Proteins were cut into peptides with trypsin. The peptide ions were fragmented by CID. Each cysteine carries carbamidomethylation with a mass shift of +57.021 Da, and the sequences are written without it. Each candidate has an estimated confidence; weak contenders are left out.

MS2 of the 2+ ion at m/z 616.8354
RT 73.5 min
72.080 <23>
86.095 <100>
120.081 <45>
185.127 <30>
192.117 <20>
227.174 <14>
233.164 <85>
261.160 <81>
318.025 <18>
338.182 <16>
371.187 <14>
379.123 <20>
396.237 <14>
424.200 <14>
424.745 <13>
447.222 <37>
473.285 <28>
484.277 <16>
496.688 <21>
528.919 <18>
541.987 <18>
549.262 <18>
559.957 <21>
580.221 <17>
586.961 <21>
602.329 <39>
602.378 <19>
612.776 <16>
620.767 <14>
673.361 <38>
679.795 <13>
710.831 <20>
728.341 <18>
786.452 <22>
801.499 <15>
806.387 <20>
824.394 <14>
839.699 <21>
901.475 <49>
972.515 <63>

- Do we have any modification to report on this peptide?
  No reportable modification.

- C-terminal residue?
  Arginine, written R.

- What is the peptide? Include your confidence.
  - LFADLAEVAGAR: 0.99

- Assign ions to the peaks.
  72.080	imm V
86.095	imm L/I
120.081	imm F
233.164	a_2
261.160	b_2
447.222	b_4
473.285	y_5
602.329	y_6
673.361	y_7
786.452	y_8
901.475	y_9
972.515	y_10